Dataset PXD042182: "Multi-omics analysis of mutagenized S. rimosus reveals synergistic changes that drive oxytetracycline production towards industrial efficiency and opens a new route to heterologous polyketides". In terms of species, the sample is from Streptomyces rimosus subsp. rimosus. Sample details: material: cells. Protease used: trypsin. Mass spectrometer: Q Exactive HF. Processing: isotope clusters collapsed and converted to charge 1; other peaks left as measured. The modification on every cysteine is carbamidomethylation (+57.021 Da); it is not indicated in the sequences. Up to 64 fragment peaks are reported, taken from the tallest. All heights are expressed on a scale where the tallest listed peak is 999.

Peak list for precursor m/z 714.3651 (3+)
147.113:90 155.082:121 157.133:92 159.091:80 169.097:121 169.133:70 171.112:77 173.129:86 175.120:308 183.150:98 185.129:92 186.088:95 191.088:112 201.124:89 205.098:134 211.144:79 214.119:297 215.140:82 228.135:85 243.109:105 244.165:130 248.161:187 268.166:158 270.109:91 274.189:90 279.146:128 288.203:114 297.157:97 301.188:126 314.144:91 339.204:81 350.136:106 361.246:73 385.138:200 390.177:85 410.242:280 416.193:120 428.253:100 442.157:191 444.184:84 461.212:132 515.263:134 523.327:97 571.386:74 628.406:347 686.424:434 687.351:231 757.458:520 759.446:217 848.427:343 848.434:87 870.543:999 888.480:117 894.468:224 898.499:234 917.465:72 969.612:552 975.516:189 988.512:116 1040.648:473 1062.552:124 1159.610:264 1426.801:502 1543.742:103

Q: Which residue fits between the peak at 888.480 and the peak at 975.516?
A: The spacing of 87.036 matches serine (S), whose residue mass is 87.032.

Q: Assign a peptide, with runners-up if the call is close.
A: AAALTIGPGDDPSSEMGPLITK (prob. 99%)

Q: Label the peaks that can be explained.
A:
mz,ion
147.113,y1
214.119,b3
248.161,y2
268.166,int. IGP
270.109,int. PGD
361.246,y3
385.138,int. PGDD
410.242,b5-H2O
428.253,b5
523.327,b6-H2O
571.386,y5
628.406,y6
759.446,y7
848.427,y17-H2O++
888.480,y8
975.516,y9
1062.552,y10
1159.610,y11
1543.742,y15

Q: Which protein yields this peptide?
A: methylmalonate-semialdehyde dehydrogenase (CoA acylating) (mmsA2, A0ABY3Z6H3), residues 305 to 326.

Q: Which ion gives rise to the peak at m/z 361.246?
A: The peak at m/z 361.246 is assigned to y3, which represents the last 3 residues (ITK), charge 1+.

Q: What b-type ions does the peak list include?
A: b3 and b5.

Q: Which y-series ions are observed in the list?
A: y1, y2, y3, y5, y6, y7, y8, y9, y10, y11 and y15.